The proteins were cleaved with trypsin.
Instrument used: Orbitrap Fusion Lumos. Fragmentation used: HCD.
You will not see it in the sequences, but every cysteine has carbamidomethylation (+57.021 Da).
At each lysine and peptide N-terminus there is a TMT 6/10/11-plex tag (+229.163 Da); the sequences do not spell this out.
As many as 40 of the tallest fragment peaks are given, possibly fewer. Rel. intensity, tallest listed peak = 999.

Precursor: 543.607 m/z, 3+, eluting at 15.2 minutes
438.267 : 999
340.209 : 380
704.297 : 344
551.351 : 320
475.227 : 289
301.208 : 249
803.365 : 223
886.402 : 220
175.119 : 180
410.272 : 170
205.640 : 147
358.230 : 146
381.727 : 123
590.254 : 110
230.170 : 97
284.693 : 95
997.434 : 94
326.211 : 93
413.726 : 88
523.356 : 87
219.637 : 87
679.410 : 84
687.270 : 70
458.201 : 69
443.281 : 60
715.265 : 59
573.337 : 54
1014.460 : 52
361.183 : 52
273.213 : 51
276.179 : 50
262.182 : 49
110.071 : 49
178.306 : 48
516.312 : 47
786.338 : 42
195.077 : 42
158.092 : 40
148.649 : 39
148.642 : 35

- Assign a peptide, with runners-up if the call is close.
  AHIQM[+15.9949]VNDNGER
Chance of being right: 99%

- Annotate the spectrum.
  y1 = 175.119, y3 = 361.183, y4 = 475.227, y5 = 590.254, y6 = 704.297, y7 = 803.365, b1 = 301.208, b2 = 438.267, b2^2+ = 219.637, b3 = 551.351, b3^2+ = 276.179, b4 = 679.410, b4^2+ = 340.209, b5^2+ = 413.726, y1-NH3 = 158.092, y4-NH3 = 458.201, y6-NH3 = 687.270, y7-NH3 = 786.338, y8-CH4SO = 886.402, y9-CH4SO = 1014.460, a1 = 273.213, a2 = 410.272, a3 = 523.356, H immonium = 110.071, tag ion = 230.170

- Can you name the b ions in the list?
  b1, b2, b3, b4 and b5.